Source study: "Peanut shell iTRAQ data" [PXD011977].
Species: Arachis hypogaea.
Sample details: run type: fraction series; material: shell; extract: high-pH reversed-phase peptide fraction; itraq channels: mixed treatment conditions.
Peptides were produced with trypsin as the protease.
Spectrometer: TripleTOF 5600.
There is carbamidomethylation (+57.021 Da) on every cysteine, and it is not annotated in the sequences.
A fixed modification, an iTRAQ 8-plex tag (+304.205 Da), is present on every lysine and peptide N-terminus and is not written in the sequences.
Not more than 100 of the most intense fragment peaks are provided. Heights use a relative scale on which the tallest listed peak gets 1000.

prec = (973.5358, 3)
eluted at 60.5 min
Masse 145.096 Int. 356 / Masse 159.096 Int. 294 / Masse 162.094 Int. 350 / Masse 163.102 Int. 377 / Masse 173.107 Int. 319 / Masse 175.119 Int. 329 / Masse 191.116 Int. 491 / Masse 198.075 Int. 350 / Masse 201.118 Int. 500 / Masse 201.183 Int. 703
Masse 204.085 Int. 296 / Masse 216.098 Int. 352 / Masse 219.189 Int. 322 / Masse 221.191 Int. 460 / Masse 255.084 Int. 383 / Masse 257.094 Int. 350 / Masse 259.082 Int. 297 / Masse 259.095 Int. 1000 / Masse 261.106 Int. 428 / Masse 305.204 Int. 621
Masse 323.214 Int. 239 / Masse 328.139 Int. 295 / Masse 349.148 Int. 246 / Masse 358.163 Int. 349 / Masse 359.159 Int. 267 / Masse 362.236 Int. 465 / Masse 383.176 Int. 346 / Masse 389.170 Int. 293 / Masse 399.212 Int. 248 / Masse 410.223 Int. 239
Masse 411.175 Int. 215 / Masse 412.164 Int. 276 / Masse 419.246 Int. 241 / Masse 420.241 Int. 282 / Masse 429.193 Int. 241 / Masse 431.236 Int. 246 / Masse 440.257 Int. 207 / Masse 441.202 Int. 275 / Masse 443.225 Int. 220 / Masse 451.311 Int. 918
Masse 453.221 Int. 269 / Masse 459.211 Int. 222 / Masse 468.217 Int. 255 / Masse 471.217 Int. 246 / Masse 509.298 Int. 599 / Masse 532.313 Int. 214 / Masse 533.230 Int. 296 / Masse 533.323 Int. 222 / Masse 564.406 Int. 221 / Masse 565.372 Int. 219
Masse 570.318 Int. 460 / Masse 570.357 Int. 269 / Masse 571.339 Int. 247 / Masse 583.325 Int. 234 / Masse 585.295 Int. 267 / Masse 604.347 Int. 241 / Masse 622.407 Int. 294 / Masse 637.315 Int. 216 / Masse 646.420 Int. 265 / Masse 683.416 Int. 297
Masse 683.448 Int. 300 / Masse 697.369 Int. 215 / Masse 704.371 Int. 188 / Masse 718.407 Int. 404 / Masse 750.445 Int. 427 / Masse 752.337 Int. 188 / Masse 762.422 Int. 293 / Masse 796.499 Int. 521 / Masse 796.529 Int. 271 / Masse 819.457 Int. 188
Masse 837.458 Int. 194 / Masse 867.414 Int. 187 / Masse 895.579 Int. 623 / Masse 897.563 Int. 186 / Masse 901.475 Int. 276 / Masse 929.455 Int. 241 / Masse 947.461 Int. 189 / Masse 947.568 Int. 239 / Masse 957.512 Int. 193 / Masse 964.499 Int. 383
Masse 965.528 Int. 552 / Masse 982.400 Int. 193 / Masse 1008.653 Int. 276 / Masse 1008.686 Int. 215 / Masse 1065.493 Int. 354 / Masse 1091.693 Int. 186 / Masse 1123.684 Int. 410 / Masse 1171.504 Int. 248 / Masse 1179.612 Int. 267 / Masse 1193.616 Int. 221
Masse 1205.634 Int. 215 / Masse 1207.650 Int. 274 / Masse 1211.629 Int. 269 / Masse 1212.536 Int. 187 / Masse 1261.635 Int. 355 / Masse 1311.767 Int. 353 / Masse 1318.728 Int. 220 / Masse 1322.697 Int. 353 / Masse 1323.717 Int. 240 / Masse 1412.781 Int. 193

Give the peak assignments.
175.119 [y1] | 362.236 [b1] | 509.298 [b2] | 683.416 [y7] | 750.445 [b5] | 796.499 [y8] | 819.457 [b6-H2O] | 895.579 [y9] | 965.528 [b7] | 1008.653 [y10] | 1123.684 [y11] | 1205.634 [y24^2] | 1207.650 [b9] | 1311.767 [y13] | 1322.697 [b10] | 1412.781 [y14]

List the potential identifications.
GFLGASQLEDALTGMDLVIIPAGVAR
Confidence in the match: 99%

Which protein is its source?
Malate dehydrogenase (Ahy_B05g079758, A0A444ZAV9), residues 125 to 150.

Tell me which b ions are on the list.
b1, b2, b5, b7, b9 and b10.